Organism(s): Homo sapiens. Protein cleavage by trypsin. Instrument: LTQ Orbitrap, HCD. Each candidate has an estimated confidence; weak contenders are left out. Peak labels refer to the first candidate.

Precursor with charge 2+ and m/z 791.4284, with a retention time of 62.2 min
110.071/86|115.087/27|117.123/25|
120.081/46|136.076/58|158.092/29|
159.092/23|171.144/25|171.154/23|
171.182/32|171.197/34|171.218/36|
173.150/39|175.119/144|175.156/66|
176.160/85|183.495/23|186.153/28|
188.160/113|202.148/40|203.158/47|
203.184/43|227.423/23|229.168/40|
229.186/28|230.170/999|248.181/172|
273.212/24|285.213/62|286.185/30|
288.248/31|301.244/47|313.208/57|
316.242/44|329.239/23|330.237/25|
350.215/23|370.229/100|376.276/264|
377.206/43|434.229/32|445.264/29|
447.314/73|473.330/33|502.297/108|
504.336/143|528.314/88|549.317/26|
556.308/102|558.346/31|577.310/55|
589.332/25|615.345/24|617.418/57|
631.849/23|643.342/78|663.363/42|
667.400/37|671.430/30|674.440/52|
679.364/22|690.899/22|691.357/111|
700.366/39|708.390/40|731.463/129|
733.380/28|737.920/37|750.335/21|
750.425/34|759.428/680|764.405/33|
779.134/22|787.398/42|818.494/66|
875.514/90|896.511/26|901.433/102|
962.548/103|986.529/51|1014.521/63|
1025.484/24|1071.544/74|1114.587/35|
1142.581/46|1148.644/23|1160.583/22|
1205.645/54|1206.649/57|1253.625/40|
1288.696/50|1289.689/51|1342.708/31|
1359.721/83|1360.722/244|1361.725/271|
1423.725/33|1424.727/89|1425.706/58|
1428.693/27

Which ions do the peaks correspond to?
[(230.170, "intact tag"), (759.428, "precursor-CH4SO++"), (376.276, "y1+"), (504.336, "y3+"), (731.463, "y6+"), (962.548, "y9+"), (901.433, "b8-CH4SO+"), (556.308, "b3-CH4SO+"), (370.229, "b2-CH4SO+"), (875.514, "y8+"), (643.342, "b4-CH4SO+"), (1071.544, "b10-CH4SO+"), (447.314, "y2+"), (818.494, "y7+"), (1014.521, "b9-CH4SO+"), (1206.649, "y11+ isotope"), (617.418, "y4+"), (1205.645, "y11+"), (674.440, "y5+"), (1142.581, "b11-CH4SO+"), (377.206, "b1+"), (787.398, "b6-CH4SO+"), (700.366, "b5-CH4SO+"), (434.229, "b2+"), (159.092, "Imm-W")]

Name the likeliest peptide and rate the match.
(+229.16)-M(+15.99)GWSGSGGLGAK(+229.16)
Estimated probability: 99%
Other contenders: none

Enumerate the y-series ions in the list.
y1, y2, y3, y4, y5, y6, y7, y8, y9 and y11.

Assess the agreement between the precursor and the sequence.
Error in ppm: +2.3 (calculated m/z 791.4266).